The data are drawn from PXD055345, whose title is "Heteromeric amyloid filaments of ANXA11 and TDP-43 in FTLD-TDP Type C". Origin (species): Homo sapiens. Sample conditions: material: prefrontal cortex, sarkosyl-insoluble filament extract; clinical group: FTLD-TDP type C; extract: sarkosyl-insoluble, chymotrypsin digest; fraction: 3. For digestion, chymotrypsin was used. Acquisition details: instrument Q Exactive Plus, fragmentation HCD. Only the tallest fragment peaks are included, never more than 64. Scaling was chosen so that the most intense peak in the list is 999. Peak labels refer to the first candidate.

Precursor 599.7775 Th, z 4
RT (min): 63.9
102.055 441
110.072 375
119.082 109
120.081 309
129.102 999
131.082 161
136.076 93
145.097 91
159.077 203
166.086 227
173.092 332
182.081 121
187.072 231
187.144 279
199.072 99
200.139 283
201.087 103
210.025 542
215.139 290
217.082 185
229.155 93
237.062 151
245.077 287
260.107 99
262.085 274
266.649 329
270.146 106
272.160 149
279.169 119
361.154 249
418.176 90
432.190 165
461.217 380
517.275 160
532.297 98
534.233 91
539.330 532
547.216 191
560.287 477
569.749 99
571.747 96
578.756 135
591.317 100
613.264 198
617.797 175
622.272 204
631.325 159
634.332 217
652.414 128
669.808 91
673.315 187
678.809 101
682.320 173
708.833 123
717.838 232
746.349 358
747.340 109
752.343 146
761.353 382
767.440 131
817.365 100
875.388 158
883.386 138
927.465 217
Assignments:
| m/z | ion |
|---|---|
| 166.086 | y1 |
| 279.169 | y2 |
| 517.275 | y4 |
| 617.797 | y10(2+) |
| 682.320 | y11(2+) |
| 717.838 | y12(2+) |
| 761.353 | y13(2+) |
| 883.386 | y15(2+) |
| 200.139 | b2 |
| 461.217 | b4 |
| 560.287 | b5 |
| 631.325 | b6 |
| 746.349 | b7 |
| 875.388 | b8 |
| 673.315 | y11-18(2+) |
| 708.833 | y12-18(2+) |
| 752.343 | y13-18(2+) |
| 817.365 | y14-17(2+) |
| 361.154 | internal TC(cam)V |
| 432.190 | internal TC(cam)VA |
| 102.055 | Imm-E |
| 110.072 | Imm-H |
| 120.081 | Imm-F |
Hits:
1. AKTC(cam)VADESAENC(cam)DKSLHTLF, 0.99
Modified residues: carbamidomethylation on C4 and carbamidomethylation on C13
Precursor mass error: +1.0 ppm
Intensity explained: 40%
Bond coverage: 12 of 20
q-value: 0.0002
Protein's organism: Homo sapiens
Measured neutral mass: 2395.081 Da
Order not shown by the fragments: A1-K2, T3-C4, N12-L17, H18-T19